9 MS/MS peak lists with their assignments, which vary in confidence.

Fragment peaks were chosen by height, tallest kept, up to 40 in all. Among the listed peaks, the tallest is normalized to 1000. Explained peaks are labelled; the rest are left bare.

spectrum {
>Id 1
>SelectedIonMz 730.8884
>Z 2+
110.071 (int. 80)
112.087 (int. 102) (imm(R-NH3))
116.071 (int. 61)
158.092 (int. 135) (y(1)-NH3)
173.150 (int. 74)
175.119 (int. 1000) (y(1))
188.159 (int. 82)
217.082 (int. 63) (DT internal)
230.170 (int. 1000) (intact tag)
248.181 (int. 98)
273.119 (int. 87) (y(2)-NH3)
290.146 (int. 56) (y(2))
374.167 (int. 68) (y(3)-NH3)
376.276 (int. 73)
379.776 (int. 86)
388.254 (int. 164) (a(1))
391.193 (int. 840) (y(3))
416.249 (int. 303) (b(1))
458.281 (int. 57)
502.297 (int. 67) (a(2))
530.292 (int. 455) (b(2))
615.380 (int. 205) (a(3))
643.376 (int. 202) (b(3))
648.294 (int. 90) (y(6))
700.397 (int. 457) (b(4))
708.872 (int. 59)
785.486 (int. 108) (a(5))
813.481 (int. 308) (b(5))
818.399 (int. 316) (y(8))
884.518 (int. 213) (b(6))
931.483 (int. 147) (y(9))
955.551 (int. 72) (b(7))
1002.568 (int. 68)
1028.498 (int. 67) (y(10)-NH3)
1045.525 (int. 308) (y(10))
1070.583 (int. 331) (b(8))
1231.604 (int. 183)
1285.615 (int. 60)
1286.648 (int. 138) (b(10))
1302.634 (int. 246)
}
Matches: {"[+229.1629]-WNIGIAADTDR": "confident, 99%"}
Calculated monoisotopic mass: 1459.7622 Da
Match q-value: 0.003
Peptide ends: one end was not made by the enzyme

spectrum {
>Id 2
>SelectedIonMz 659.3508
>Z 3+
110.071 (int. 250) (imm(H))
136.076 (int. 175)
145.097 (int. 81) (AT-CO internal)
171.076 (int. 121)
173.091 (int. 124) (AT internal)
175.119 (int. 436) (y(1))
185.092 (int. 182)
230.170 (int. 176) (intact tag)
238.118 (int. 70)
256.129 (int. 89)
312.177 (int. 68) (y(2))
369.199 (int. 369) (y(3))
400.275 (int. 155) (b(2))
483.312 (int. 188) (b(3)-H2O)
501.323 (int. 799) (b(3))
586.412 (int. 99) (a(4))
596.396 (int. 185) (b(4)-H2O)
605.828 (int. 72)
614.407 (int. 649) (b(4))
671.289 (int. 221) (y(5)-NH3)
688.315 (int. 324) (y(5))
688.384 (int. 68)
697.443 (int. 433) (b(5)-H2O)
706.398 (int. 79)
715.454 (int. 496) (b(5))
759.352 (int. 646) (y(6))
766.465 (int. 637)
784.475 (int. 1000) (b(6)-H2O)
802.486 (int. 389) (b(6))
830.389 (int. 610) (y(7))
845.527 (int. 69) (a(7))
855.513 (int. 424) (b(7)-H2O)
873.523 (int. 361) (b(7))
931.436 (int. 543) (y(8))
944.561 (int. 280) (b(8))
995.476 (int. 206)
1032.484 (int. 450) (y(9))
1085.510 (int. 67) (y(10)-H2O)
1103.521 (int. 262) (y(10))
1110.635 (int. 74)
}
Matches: {"[+229.1629]-GITITSAATTAAW[+3.9949]EGHR": "fairly confident, 90%"}
Calculated monoisotopic mass: 1975.0326 Da

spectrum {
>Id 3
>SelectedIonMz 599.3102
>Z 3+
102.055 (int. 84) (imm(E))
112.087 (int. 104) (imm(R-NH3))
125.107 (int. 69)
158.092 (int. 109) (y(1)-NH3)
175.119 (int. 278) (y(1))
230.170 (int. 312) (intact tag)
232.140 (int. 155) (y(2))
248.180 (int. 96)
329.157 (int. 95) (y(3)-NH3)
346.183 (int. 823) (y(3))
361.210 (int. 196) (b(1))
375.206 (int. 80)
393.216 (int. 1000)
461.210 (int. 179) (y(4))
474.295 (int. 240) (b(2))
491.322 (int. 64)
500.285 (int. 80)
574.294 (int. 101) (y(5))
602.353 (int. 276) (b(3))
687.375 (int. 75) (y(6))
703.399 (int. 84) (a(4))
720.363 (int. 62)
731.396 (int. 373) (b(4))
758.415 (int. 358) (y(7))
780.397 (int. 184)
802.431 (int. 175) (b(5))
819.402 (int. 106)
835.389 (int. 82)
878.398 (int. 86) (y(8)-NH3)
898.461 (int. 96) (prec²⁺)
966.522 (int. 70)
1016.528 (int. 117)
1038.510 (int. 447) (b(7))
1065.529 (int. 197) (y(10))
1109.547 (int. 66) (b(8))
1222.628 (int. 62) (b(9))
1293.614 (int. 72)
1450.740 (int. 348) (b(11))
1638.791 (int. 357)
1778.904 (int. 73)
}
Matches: {"[+229.1629]-MLQEAVDALIDNGR plus a sodium ion in place of a proton (+21.982 Da), site not determined": "fairly confident, 90%"}

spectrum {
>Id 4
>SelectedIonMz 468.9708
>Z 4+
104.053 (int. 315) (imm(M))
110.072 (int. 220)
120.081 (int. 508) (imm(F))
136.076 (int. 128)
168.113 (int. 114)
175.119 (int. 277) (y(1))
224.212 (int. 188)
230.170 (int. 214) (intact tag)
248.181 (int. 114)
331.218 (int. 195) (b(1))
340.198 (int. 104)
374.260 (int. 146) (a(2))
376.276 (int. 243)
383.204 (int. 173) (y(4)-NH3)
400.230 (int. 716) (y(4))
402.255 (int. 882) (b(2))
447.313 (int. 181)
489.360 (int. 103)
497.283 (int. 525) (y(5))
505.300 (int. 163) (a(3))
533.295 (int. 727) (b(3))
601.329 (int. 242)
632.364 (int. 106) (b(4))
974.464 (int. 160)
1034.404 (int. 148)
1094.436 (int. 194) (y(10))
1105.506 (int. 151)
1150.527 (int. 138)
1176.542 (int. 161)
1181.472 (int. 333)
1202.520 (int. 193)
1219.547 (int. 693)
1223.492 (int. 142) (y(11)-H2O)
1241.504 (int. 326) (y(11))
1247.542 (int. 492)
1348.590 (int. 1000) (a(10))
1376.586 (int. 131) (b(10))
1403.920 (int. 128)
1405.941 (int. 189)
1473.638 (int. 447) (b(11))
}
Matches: {"[+229.1629]-TAMVFGQMNEPPGAR, carrying a calcium ion in place of two protons (+37.947 Da) at an undetermined site": "fairly confident, 90%"}

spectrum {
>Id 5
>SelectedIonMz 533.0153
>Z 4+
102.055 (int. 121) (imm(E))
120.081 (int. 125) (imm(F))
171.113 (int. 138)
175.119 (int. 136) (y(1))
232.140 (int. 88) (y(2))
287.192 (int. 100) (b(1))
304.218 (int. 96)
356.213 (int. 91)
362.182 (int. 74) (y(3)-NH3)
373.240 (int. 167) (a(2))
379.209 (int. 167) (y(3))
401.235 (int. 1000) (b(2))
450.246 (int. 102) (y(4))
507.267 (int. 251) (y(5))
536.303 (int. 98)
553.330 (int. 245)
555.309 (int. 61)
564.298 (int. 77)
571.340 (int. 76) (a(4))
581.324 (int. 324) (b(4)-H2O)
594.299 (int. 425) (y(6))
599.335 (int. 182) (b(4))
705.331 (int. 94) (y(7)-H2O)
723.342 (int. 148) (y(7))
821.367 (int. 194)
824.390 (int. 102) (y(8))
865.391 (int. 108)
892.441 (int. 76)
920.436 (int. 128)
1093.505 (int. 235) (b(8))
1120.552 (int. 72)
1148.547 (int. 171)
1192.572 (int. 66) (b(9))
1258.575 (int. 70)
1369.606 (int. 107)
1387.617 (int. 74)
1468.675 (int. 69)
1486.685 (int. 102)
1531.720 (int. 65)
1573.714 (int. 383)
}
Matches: {"[+229.1629]-GNPTVEVEVLTESGAFGR with a calcium ion in place of two protons (+37.947 Da); the site is not settled": "fairly confident, 90%"}

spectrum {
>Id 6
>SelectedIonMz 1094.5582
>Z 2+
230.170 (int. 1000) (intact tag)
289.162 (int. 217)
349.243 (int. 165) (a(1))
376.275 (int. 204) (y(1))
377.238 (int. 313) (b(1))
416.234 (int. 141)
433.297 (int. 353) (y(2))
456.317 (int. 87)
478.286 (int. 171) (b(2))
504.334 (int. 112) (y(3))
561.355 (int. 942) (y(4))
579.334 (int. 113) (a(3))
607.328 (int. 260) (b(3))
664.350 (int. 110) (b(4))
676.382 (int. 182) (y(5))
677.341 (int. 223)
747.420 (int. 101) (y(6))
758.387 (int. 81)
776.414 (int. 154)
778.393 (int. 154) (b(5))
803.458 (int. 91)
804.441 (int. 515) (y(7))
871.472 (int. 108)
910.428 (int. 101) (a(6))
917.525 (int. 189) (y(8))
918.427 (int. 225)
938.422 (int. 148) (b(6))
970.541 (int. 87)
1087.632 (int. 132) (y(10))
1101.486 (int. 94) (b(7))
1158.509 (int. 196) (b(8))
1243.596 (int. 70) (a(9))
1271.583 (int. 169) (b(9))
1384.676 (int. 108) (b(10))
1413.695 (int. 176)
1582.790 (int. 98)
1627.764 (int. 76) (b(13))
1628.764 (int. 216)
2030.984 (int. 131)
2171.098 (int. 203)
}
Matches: {"[+229.1629]-FTEGNC[+57.0215]YGLIGAN[+0.9840]GAGK[+229.1629]": "confident, 99%"}
Calculated monoisotopic mass: 2187.1036 Da
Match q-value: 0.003

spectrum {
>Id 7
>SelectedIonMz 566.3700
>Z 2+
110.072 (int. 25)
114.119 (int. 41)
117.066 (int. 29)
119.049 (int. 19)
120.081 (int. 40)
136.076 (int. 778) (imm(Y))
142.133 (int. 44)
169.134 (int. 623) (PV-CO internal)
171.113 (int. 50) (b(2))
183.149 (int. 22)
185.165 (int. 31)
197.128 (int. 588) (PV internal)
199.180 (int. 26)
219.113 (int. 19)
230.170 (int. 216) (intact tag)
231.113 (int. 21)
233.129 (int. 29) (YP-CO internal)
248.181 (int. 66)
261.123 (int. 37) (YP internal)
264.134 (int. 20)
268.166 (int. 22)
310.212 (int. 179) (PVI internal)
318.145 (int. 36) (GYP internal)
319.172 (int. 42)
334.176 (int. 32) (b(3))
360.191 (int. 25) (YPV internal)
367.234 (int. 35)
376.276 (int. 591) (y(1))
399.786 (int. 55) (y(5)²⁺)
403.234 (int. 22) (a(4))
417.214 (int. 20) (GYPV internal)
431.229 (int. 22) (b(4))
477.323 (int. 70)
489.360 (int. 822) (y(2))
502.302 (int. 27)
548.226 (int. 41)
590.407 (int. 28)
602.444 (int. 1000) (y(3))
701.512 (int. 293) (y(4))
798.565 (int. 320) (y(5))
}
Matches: {"IGYPVIIK[+229.1629]": "confident, 99%"}
Calculated monoisotopic mass: 1130.7266 Da
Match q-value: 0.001

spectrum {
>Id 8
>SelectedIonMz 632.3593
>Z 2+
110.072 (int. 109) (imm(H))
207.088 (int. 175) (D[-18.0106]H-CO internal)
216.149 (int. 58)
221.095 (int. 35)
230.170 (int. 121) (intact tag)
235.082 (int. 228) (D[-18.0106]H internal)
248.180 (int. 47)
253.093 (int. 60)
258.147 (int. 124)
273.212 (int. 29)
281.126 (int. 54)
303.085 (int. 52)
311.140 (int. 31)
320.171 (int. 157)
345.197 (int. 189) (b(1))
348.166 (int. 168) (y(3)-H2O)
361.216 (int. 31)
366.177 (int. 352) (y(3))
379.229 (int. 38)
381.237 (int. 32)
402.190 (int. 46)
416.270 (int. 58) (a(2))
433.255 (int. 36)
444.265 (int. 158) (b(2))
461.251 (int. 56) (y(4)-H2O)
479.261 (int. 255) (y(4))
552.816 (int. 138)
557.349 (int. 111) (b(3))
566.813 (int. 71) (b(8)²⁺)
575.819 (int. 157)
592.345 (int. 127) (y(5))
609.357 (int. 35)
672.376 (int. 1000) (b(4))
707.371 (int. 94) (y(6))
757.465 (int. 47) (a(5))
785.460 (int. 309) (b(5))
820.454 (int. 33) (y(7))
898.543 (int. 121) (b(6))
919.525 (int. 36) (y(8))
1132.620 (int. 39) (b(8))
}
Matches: {"[+229.1629]-DVIDILD[-18.0106]HL": "leaning, 80%", "[+229.1629]-DVIDILHD[-18.0106]L": "doubtful, 5%"}
These differ by one swap of neighbours.

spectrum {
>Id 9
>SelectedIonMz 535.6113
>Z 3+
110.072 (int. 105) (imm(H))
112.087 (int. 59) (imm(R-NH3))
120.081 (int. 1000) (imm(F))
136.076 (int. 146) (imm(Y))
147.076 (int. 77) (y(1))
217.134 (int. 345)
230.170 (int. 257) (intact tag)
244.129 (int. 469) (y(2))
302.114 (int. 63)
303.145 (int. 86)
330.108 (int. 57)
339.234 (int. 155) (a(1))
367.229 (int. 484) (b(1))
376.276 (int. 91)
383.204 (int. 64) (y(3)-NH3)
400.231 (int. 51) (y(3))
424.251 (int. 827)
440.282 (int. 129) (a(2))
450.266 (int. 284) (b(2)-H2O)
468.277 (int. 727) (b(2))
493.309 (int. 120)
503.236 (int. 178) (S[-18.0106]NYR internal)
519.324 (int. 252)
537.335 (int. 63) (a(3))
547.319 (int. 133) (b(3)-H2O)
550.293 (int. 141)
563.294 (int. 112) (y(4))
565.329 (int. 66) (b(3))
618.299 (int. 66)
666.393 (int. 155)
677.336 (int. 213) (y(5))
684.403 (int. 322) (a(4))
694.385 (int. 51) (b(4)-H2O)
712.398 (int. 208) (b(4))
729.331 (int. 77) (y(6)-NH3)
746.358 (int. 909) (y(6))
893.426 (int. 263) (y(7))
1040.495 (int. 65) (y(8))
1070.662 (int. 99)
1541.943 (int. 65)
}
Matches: {"[+229.1629]-HTPFFS[-18.0106]NYRPQ": "fairly confident, 90%"}
Calculated monoisotopic mass: 1603.8099 Da
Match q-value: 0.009

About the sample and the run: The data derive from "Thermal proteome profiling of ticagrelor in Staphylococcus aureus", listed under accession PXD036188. Sample: Staphylococcus aureus. Digest: trypsin. Mass spectrometer: Q Exactive.